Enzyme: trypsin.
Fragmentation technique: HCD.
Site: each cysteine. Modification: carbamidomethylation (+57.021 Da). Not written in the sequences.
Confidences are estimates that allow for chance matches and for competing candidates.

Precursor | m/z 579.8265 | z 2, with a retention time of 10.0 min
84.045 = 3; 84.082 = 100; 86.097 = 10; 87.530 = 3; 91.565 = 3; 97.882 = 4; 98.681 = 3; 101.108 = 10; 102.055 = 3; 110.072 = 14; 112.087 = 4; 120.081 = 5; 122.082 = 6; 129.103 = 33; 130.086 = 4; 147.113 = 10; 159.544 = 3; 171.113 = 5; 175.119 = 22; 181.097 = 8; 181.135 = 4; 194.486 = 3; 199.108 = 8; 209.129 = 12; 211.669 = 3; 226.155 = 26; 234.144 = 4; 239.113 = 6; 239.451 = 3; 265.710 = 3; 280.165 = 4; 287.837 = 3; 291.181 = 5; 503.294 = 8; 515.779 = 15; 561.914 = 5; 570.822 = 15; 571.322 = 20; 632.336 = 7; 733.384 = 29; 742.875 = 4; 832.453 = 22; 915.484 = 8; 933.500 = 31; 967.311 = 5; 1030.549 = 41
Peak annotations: 175.119 y1 +R, 503.294 y4 +TVQ, 632.336 y5 +E, 733.384 y6 +T, 832.453 y7 +V, 933.500 y8 +T, 1030.549 y9 +P, 515.779 y9++, 226.155 b2 +KP, 915.484 y8-H2O, 209.129 b2-NH3, 101.108 a1, 570.822 p-H2O++, 171.113 internal PT-CO, 181.097 internal PT-H2O, 199.108 internal PT, 84.045 imm. E-H2O, 84.082 imm. K-NH3, 102.055 imm. E, 112.087 imm. R-NH3, 571.322 p-H2O++ isotope
Best candidate: KPTVTETVQR (prob. 99%)
Modified residues: none | Calculated monoisotopic mass: 1157.6404 Da | Precursor mass error: -1.7 ppm | Matched intensity: 72% | Observed mass: 1157.638 Da